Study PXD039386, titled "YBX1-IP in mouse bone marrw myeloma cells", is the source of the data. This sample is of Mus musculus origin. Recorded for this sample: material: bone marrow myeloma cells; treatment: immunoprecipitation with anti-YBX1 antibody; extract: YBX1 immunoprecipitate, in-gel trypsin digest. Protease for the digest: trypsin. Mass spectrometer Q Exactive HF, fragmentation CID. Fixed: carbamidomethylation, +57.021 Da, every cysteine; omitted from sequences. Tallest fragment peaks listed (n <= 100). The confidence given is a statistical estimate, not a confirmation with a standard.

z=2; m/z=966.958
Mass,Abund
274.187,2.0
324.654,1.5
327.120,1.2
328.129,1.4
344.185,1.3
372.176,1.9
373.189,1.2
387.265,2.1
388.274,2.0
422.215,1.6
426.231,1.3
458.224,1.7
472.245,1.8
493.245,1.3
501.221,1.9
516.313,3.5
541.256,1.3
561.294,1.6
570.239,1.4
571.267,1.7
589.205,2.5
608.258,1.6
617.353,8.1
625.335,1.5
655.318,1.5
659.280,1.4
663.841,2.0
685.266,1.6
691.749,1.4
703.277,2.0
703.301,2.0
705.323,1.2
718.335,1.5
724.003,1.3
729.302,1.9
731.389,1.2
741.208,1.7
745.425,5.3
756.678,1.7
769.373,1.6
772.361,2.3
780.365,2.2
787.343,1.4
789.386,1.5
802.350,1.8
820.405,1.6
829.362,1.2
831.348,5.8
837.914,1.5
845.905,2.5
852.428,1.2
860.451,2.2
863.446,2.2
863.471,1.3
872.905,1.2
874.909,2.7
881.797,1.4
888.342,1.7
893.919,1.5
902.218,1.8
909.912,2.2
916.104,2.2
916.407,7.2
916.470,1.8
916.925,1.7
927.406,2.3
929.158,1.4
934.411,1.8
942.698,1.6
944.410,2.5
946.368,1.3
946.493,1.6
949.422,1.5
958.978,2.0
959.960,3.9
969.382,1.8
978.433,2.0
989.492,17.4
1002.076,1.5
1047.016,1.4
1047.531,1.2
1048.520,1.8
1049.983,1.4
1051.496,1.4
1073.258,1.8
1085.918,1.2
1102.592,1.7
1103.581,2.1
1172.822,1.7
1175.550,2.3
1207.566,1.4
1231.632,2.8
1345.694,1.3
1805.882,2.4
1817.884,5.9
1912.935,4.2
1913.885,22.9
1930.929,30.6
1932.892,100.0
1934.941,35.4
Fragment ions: 274.187 y(2) +VR, 387.265 y(3) +L, 516.313 y(4) +E, 617.353 y(5) +T, 745.425 y(6) +Q, 860.451 y(7) +D, 989.492 y(8) +E, 1102.592 y(9) +L, 1231.632 y(10) +E, 845.905 y(14)^2, 372.176 b(3) +LEE, 831.348 b(7), 944.410 b(8) +L, 772.361 y(13)-H2O^2, 570.239 b(5)-H2O, 685.266 b(6)-NH3, 927.406 b(8)-NH3, 344.185 a(3)
Proposed peptide: LEESENELEDQTELVR, very high
Mods: none; Molecular formula: C79H129N21O35; Calculated mass: 1931.8960 Da; Bond coverage: 11 of 15; Observed mass: 1931.901 Da; Residues whose order the peaks leave open: L1-E2, S4-N6, V15-R16